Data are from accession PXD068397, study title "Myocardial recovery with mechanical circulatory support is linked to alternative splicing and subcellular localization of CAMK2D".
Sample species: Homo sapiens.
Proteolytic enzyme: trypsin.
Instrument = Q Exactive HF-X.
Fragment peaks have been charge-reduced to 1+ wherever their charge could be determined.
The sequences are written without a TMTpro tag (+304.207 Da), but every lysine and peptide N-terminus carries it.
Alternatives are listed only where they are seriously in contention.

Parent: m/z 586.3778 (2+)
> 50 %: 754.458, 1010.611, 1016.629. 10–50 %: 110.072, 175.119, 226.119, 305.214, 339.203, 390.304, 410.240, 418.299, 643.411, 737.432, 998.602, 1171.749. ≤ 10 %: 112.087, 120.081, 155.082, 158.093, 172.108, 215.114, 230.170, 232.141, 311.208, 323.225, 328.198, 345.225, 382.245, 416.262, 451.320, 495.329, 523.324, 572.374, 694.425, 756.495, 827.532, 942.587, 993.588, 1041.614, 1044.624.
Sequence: LPGALALGR, high
Modified residues: only the fixed ones; Calculated monoisotopic mass: 1170.7409 Da; Precursor mass error: +0.1 ppm; Share of listed intensity explained: 52%; Protein: Proline-rich basic protein 1 (PROB1, E7EW31); Position in protein: 735-743; Organism: Homo sapiens
Peak annotations: 175.119 is y1 | 232.141 is y2 | 345.225 is y3 | 416.262 is y4 | 754.458 is y8 | 418.299 is b1 | 572.374 is b3 | 643.411 is b4 | 756.495 is b5 | 827.532 is b6 | 158.093 is y1-17 | 215.114 is y2-17 | 328.198 is y3-17 | 737.432 is y8-17 | 390.304 is a1 | 1171.749 is prec | 226.119 is int PGA | 339.203 is int PGAL | 410.240 is int PGALA | 523.324 is int PGALAL | 112.087 is imm R-17 | 305.214 is cleaved tag